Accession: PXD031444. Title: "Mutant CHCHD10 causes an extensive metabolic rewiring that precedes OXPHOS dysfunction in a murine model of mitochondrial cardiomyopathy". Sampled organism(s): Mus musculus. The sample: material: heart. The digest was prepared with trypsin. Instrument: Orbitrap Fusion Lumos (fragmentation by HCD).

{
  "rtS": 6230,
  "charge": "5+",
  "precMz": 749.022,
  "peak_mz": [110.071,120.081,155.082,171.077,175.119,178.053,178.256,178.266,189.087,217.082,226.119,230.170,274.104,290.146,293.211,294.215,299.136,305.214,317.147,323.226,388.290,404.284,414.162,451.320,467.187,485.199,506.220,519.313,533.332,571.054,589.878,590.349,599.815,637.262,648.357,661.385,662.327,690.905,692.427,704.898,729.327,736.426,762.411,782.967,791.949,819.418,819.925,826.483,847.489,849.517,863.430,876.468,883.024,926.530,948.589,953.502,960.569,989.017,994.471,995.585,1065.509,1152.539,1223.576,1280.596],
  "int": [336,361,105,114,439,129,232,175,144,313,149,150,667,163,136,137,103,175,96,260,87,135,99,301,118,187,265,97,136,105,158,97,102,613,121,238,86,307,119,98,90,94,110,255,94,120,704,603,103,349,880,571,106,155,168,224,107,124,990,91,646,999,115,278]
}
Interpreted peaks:
  819.925 b14++
  826.483 y12++
  876.468 b15++
  175.119 y1
  110.071 imm(H)
  690.905 y9++
  782.967 y11++
  661.385 b4
  953.502 b17++
  305.214 whole tag
  589.878 y7++
  226.119 int. PGA
  533.332 y6++
  404.284 b1
  989.017 b18++
  648.357 b11++
  762.411 b13++
  883.024 y13++
  704.898 b12++
  590.349 b3
  995.585 y16++
Best hit: [+304.2071]-VADALANAAGHLDDLPGALSALSDLHAHK[+304.2071]LR
Posterior probability: 99%
Other contenders: n/a
Modifications: a TMTpro tag on the N-terminus and a TMTpro tag on K29; Formula: C152[13C]14H272N44[15N]4O49; Intensity explained: 33%; Bond coverage: 16 of 30; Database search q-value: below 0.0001; Observed mass: 3740.074 Da